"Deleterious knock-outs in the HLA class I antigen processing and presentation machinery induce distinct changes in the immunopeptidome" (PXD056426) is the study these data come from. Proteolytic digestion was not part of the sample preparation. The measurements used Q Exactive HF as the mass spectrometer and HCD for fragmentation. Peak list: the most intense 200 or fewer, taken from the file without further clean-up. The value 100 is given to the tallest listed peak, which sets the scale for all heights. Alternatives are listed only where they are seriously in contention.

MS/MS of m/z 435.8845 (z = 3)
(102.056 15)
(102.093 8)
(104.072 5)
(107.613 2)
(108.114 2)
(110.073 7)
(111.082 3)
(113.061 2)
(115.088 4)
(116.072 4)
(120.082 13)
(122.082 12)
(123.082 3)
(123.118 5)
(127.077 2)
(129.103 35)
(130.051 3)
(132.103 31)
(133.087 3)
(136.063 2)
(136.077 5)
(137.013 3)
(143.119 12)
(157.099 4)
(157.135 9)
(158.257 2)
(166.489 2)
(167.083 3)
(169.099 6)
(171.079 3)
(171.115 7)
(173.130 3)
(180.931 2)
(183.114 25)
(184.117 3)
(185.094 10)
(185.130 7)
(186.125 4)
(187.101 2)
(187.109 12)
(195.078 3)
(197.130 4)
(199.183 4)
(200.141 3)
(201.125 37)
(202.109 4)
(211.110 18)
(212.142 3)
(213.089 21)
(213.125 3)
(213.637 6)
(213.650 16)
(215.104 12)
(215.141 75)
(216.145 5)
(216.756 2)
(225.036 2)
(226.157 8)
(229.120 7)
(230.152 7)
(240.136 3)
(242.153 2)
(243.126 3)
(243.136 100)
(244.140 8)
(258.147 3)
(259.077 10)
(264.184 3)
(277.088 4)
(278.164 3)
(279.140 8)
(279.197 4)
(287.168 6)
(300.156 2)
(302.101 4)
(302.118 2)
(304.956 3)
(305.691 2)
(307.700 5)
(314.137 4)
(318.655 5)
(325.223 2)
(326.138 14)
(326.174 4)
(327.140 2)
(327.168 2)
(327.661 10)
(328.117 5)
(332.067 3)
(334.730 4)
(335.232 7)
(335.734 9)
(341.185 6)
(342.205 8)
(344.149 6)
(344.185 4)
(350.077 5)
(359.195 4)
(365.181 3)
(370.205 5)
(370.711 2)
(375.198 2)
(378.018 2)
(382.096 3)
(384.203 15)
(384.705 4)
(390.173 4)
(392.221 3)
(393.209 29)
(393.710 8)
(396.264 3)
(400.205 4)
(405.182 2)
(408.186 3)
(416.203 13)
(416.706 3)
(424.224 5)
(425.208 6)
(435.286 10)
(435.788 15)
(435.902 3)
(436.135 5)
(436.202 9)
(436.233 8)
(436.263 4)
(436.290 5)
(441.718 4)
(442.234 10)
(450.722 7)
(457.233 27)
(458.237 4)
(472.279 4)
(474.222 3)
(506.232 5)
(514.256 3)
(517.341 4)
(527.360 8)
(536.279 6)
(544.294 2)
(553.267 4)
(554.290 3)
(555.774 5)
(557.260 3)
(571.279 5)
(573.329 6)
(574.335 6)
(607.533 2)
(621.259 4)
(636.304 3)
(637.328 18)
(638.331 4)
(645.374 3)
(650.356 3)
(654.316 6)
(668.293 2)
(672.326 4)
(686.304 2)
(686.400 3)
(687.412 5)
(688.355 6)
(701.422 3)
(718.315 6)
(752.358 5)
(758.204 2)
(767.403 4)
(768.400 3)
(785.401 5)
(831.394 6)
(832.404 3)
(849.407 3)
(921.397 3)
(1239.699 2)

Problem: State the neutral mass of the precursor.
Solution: Neutral mass = 3 × (m/z − 1.00728) = 1304.632 Da.

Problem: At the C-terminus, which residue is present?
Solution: L/I = leucine or isoleucine.

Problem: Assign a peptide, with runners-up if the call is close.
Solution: IEVDPDTKEM(ox)L
Conf.: 99%

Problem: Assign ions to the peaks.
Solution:
132.103 y1
279.140 y2
408.186 y3
536.279 y4
637.328 y5
752.358 y6
849.407 y7
425.208 y7 2+
243.136 b2
342.205 b3
457.233 b4
554.290 b5
514.256 b9 2+
344.185 y3-CH4SO
390.173 y3-H2O
472.279 y4-CH4SO
573.329 y5-CH4SO
688.355 y6-CH4SO
785.401 y7-CH4SO
831.394 y7-H2O
393.209 y7-CH4SO 2+
416.203 y7-H2O 2+
215.141 a2
314.137 internal PDT
326.138 internal EVD-H2O
328.117 internal DPD
341.185 internal TKE-H2O
344.149 internal EVD
359.195 internal TKE
405.182 internal KEM(ox)
442.234 internal PDTK
474.222 internal DTKE
506.232 internal TKEM(ox)
571.279 internal PDTKE
718.315 internal PDTKEM(ox)
102.056 immonium E
216.145 a2 isotope
244.140 b2 isotope
327.140 internal EVD-H2O isotope
393.710 y7-CH4SO 2+ isotope
416.706 y7-H2O 2+ isotope
458.237 b4 isotope
638.331 y5 isotope
832.404 y7-H2O isotope

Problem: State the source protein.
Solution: Small ribosomal subunit protein eS17 (RPS17, P08708), residues 96 to 106.

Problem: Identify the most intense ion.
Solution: The ion at m/z 243.136 is b2, corresponding to the first 2 residues (IE), charge 1+.

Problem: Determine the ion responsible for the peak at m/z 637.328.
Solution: The m/z 637.328 peak is y5, meaning the last 5 residues (TKEML), charge 1+.